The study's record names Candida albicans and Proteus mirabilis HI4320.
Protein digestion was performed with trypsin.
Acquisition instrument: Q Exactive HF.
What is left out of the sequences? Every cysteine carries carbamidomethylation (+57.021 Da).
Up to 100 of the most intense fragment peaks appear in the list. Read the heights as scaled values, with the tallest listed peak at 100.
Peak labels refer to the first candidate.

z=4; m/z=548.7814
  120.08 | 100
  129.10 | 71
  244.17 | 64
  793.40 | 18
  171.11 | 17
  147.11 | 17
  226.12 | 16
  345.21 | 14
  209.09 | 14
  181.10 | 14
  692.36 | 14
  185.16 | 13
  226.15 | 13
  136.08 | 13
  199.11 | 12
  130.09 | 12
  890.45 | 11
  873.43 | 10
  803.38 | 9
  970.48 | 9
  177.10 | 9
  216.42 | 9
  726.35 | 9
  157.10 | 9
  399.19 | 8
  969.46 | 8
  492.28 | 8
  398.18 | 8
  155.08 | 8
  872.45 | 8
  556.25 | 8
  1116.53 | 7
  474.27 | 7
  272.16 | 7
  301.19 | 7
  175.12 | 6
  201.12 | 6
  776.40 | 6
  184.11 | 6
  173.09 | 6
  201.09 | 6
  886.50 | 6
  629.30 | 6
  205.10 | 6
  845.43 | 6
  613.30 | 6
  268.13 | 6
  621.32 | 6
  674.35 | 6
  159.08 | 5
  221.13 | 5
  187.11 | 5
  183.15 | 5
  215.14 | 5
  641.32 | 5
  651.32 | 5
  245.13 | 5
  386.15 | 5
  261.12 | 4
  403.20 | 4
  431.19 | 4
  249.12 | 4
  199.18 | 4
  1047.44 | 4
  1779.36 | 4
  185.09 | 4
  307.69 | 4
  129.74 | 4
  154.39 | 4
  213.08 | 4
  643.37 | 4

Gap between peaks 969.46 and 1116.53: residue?
The spacing comes out at 147.07. That corresponds to phenylalanine (F), residue mass 147.07.

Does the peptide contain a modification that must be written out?
Modifications to report: none.

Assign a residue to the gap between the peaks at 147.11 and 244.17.
The gap is 97.06, which matches proline (P), residue mass 97.05.

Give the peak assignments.
147.11 (y(1) +K), 244.17 (y(2) +P), 345.21 (y(3) +T), 492.28 (y(4) +F), 621.32 (y(5) +E), 692.36 (y(6) +A), 793.40 (y(7) +T), 890.45 (y(8) +P), 776.40 (y(15)^2), 641.32 (b(5)), 969.46 (b(9)), 1116.53 (b(10) +F), 129.10 (y(1)-18), 130.09 (y(1)-17), 226.15 (y(2)-18), 474.27 (y(4)-18), 674.35 (y(6)-18), 872.45 (y(8)-18), 873.43 (y(8)-17), 226.12 (b(2)-18), 155.08 (int TA-18), 157.10 (int SP-28), 159.08 (int GT), 171.11 (int IG), 173.09 (int TA), 177.10 (int GF-28), 181.10 (int PT-18), 185.09 (int SP), 187.11 (int VS), 199.11 (int PT), 201.09 (int AE), 205.10 (int GF), 215.14 (int TI), 221.13 (int FT-28), 249.12 (int FT), 398.18 (int PYH), 399.19 (int PTAE), 556.25 (int PYHGT), 120.08 (immonium F), 136.08 (immonium Y), 970.48 (b(9) 13C)

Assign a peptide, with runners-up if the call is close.
DKPYHGTIGFVSPTAEFTPK
ID confidence: 0.99